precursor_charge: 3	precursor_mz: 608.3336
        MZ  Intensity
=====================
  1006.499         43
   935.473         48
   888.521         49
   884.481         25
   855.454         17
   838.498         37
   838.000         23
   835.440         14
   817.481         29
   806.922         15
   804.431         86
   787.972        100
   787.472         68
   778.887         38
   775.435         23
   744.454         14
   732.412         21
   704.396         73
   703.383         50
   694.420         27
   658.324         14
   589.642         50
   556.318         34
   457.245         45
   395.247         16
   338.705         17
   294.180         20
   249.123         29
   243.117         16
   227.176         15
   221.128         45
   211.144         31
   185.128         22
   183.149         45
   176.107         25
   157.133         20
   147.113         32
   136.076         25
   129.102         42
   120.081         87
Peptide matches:
#1 IADKYLLAMTFVYFK: 0.99
Bonds covered: 11 of 14
Observed mass: 1821.979 Da
Residues the ladder does not order: D3-L6
Identified fragments: 120.081 [immonium F] | 129.102 [y1-H2O] | 136.076 [immonium Y] | 147.113 [y1] | 157.133 [a2] | 185.128 [b2] | 221.128 [internal TF-CO] | 227.176 [internal LL] | 249.123 [internal TF] | 294.180 [y2] | 457.245 [y3] | 556.318 [y4] | 703.383 [y5] | 704.396 [b6] | 804.431 [y6] | 817.481 [b7] | 855.454 [y14^2] | 888.521 [b8] | 935.473 [y7] | 1006.499 [y8]

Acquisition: Recorded for this sample: run type: standard. Frag. method: HCD. The sample consists of synthetic peptides.